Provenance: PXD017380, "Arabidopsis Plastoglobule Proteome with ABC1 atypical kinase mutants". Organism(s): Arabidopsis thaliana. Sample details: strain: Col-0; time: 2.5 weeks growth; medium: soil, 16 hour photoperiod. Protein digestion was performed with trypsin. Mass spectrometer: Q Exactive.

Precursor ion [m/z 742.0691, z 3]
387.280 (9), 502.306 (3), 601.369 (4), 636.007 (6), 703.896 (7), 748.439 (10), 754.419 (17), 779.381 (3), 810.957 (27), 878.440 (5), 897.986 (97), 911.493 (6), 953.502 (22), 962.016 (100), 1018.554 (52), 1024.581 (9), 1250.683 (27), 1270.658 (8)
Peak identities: y5 (601.37); y11²⁺ (703.90); y6 (748.44); y12²⁺ (754.42); y13²⁺ (810.96); y14²⁺ (897.99); y7 (911.49); y15-NH3²⁺ (953.50); y15²⁺ (962.02); y16²⁺ (1018.55); y8 (1024.58); y10 (1250.68)
Possible peptides:
1) STIQC(pam)LTRPELYFVDVLR (very likely)
Modifications: propionamide on C5
Molecular formula: C100H162N26O29S
Precursor mass error: +6.0 ppm
Share of listed intensity explained: 91%
Backbone bonds with an ion: 11 of 17
Precursor neutral mass: 2223.185 Da
Order not fixed by the main ion series: S1-T2, P9-E10, V14-R18